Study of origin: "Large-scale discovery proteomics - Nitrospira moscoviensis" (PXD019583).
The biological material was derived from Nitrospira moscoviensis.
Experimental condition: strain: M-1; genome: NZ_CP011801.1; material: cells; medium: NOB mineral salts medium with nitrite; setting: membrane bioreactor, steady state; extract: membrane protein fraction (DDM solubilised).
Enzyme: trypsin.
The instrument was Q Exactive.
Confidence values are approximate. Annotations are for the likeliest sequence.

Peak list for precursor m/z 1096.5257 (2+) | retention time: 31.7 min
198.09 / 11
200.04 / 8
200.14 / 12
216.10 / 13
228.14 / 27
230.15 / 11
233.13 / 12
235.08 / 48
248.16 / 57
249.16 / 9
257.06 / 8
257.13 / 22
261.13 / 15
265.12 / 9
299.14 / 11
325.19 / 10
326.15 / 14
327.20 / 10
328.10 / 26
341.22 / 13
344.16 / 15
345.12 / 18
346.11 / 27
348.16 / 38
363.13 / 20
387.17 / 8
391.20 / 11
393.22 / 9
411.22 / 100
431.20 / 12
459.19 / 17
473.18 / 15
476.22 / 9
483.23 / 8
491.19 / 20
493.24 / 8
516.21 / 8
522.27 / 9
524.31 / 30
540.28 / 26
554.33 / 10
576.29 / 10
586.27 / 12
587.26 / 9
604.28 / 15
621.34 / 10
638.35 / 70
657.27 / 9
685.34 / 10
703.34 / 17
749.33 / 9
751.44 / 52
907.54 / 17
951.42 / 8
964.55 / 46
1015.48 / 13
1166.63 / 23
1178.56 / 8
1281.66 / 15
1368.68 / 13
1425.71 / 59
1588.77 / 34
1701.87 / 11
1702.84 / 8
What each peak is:
* 248.16 = y2
* 411.22 = y3
* 524.31 = y4
* 638.35 = y5
* 751.44 = y6
* 907.54 = y8
* 964.55 = y9
* 1166.63 = y11
* 1281.66 = y12
* 1368.68 = y13
* 1425.71 = y14
* 1588.77 = y15
* 1701.87 = y16
* 257.13 = b3
* 344.16 = b4
* 491.19 = b5
* 604.28 = b6
* 230.15 = y2-H2O
* 393.22 = y3-H2O
* 326.15 = b4-H2O
* 473.18 = b5-H2O
* 540.28 = b6-CH4SO
* 586.27 = b6-H2O
* 587.26 = b6-NH3
* 703.34 = b7-CH4SO
* 749.33 = b7-H2O
* 576.29 = a6
* 198.09 = int QS-H2O
* 200.14 = int IN-CO
* 216.10 = int QS
* 228.14 = int IN
* 233.13 = int M[Oxidation]L-CO
* 235.08 = int SM[Oxidation]
* 261.13 = int M[Oxidation]L
* 265.12 = int YT
* 327.20 = int VIN
* 341.22 = int INI
* 345.12 = int QSM[Oxidation]-H2O
* 348.16 = int SM[Oxidation]L
* 363.13 = int QSM[Oxidation]
* 391.20 = int NIY
* 476.22 = int QSM[Oxidation]L
Putative peptide: GAQSM[Oxidation]LYGSDAMGGVINIYTK, 99%
Elemental formula: C94H150N24O32S2
Backbone bonds with an ion: 15 of 20
Protein: Putative Vitamin B12 transporter BtuB (NITMOv2_1830, A0A0K2GBC1)
Residues: 147-167
Order not shown by the fragments: G1-Q3, A11-M12, G14-V15, T20-K21